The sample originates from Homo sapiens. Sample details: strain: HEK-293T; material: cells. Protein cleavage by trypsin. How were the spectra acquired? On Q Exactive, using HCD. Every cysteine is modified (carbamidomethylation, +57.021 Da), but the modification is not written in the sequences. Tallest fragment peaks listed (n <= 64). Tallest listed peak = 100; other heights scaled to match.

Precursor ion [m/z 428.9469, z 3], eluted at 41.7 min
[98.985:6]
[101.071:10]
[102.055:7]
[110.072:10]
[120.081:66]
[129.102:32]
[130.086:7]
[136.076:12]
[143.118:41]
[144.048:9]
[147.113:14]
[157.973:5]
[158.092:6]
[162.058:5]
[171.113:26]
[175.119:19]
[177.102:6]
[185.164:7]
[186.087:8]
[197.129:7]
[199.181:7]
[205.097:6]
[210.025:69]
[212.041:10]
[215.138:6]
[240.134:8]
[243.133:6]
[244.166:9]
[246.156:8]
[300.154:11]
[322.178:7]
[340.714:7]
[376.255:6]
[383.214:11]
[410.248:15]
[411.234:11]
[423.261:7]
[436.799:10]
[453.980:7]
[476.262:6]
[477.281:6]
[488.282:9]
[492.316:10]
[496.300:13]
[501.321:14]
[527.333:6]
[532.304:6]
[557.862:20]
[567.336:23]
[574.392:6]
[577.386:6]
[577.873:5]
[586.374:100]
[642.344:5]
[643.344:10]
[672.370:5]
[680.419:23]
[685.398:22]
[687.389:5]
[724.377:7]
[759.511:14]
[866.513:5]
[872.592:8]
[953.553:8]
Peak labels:
imm E	102.055
y1-H2O	129.102
y1-NH3	130.086
a2	143.118
y1	147.113
b2	171.113
int. GLE	300.154
y3	376.255
y8^2	436.799
y9-H2O^2	492.316
y9^2	501.321
y10^2	557.862
y5	574.392
y11^2	586.374
y7	759.511
y8	872.592
Sequence: LGLELGKVVTKK 99%
Modified residues: none
Chemical formula: C59H109N15O16
Calculated monoisotopic mass: 1283.8177 Da
Precursor error: +0.9 ppm
Matched intensity: 38%
Bonds covered: 8 of 11
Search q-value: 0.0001
Precursor neutral mass: 1283.819 Da
Order not fixed by the main ion series: G6-K7, T10-K11
Probably co-isolated: FGQSSVLAIHAR [z=3] - y1 175.119, b2 205.097, y2 246.156, y3 383.214, y4 496.300, y5 567.336, y6 680.419, y9 953.553